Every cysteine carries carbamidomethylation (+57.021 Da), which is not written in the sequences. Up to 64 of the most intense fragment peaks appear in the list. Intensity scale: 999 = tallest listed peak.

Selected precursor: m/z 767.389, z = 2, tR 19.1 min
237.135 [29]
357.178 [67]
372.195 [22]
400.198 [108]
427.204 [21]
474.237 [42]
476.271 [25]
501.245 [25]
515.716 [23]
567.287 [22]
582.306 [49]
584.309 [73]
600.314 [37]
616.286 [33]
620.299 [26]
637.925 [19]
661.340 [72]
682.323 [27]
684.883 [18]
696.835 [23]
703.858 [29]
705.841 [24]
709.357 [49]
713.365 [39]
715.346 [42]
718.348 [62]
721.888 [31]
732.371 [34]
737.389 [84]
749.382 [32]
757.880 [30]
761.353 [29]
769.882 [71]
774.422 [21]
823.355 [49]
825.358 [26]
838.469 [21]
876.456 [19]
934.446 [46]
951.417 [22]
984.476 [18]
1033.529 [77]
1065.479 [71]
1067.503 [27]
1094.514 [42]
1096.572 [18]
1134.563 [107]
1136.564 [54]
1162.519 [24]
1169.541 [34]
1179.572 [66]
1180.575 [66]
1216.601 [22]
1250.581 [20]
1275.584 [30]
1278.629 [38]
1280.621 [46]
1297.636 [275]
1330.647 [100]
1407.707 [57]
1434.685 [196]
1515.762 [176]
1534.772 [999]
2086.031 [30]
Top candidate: VHYTVCIWRN[+0.9840]GK - strong
Chemical formula: C69H104N20O18S | Explained intensity: 30% | Bond coverage: 8 of 11 | Measured neutral mass: 1532.763 Da | Residues whose order the peaks leave open: W8-N10, G11-K12
Fragment assignments:
m/z 237.135: b2
m/z 400.198: b3
m/z 474.237: internal-TVCI
m/z 501.245: b4
m/z 582.306: b5-H2O
m/z 600.314: b5
m/z 661.340: y5
m/z 774.422: y6
m/z 934.446: y7
m/z 1033.529: y8
m/z 1134.563: y9
m/z 1280.621: y10-NH3
m/z 1297.636: y10
m/z 1330.647: b10
m/z 1434.685: y11

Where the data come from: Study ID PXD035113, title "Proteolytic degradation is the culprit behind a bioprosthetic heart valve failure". Sampled organism(s): Homo sapiens. The digest was prepared with trypsin. The instrument in this experiment was maXis.